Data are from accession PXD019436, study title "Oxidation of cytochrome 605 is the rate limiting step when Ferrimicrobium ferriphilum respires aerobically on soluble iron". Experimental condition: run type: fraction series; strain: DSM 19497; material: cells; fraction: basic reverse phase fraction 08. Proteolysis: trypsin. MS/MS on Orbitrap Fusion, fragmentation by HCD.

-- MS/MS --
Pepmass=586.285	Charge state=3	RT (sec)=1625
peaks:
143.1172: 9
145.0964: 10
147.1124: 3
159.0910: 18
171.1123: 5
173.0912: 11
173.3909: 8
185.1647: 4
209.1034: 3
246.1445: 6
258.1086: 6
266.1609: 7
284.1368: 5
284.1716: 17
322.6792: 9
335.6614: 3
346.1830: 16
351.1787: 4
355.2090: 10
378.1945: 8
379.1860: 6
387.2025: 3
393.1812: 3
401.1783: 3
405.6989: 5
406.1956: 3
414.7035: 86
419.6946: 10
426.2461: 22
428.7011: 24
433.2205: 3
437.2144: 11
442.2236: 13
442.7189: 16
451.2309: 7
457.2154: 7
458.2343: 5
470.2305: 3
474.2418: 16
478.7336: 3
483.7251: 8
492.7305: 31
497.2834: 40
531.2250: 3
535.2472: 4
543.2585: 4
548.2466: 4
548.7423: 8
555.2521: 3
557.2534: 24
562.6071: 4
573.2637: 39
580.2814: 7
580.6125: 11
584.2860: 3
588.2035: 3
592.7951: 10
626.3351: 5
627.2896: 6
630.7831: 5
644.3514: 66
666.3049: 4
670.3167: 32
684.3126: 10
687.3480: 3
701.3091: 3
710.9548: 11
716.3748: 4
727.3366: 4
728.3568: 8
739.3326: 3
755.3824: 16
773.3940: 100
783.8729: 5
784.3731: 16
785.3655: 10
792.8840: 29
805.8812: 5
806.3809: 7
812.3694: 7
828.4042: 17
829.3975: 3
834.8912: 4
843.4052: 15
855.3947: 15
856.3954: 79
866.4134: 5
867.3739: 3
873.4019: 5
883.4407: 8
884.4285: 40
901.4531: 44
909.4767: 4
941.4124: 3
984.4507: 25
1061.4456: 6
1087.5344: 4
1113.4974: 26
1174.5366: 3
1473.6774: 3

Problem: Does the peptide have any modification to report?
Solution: Yep: deamidation on Q3.

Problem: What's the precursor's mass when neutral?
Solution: In daltons, 1755.833, from (m/z − 1.00728) × 3.

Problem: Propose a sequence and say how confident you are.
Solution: ATQ[Deamidated]RDPWQEFAAAHK
Confidence: 99%
Other contenders: none

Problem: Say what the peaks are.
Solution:
145.0964 → a2
147.1124 → y1
159.0910 → imm(W)
173.0912 → b2
209.1034 → int. AH
258.1086 → int. QE
266.1609 → y2-H2O
284.1368 → int. PW
284.1716 → y2
322.6792 → y6^2+
335.6614 → b6^2+
351.1787 → int. AAAH
355.2090 → y3
378.1945 → y7-H2O^2+
387.2025 → y7^2+
401.1783 → int. Q[Deamidated]RD
419.6946 → b7-H2O^2+
426.2461 → y4
428.7011 → b7^2+
442.2236 → y8-H2O^2+
442.7189 → y8-NH3^2+
451.2309 → y8^2+
458.2343 → b4
483.7251 → b8-H2O^2+
492.7305 → b8^2+
497.2834 → y5
548.2466 → b9-H2O^2+
548.7423 → b9-NH3^2+
555.2521 → b5-H2O
557.2534 → b9^2+
562.6071 → y14^3+
573.2637 → b5
580.2814 → precursor-H2O^3+
580.6125 → precursor-NH3^3+
584.2860 → y10-NH3^2+
592.7951 → y10^2+
630.7831 → b10^2+
644.3514 → y6
666.3049 → b11^2+
670.3167 → b6
728.3568 → y12^2+
755.3824 → y7-H2O
773.3940 → y7
783.8729 → y13-H2O^2+
784.3731 → y13-NH3^2+
792.8840 → y13^2+
828.4042 → a7
834.8912 → y14-NH3^2+
843.4052 → y14^2+
856.3954 → b7
883.4407 → y8-H2O
884.4285 → y8-NH3
901.4531 → y8
984.4507 → b8
1087.5344 → y9
1113.4974 → b9
1473.6774 → b13